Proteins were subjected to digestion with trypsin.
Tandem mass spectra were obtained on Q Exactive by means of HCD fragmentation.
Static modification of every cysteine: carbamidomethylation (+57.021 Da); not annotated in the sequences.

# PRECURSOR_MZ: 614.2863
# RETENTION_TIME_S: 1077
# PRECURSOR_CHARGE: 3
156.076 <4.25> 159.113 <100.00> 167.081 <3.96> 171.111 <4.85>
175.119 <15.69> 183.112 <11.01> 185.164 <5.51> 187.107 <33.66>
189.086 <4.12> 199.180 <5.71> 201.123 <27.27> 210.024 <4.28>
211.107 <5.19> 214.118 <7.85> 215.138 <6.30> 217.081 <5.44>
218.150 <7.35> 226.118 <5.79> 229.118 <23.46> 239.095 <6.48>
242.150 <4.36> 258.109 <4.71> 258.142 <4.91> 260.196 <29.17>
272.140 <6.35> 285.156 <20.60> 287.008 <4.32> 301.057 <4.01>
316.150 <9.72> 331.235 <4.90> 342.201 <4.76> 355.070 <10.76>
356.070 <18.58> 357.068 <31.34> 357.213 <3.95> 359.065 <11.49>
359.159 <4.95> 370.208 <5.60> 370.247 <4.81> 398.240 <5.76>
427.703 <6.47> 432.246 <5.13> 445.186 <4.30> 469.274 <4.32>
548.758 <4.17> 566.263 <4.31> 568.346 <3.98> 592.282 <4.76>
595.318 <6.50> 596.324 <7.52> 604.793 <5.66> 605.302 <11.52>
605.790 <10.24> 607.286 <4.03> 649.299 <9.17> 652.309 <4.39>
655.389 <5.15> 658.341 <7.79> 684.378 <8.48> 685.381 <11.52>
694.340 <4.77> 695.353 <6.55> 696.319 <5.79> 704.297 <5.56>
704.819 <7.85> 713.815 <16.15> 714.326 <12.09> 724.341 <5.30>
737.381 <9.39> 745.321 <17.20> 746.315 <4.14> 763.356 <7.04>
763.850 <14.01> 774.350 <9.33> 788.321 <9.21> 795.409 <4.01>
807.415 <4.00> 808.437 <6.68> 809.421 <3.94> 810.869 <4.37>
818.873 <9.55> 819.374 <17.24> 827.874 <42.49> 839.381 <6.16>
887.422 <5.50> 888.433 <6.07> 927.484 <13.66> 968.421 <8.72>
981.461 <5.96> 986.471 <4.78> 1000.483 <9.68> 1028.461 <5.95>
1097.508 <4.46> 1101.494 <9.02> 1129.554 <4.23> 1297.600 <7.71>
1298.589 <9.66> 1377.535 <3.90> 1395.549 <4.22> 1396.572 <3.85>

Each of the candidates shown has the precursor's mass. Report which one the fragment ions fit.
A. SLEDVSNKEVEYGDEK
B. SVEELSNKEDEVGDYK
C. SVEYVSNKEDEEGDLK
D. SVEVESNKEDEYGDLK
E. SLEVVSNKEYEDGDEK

Candidate D.

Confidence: 99%
Ion assignments: 159.113 = a2, 187.107 = b2, 260.196 = y2, 316.150 = b3, 357.213 = y3-H2O, 432.246 = y4, 548.758 = y9²⁺, 595.318 = y5, 605.790 = y10²⁺, 649.299 = y11²⁺, 704.819 = y12-H2O²⁺, 713.815 = y12²⁺, 724.341 = y6, 763.356 = y13²⁺, 818.873 = y14-H2O²⁺, 819.374 = y14-NH3²⁺, 827.874 = y14²⁺, 839.381 = y7, 968.421 = y8, 1297.600 = y11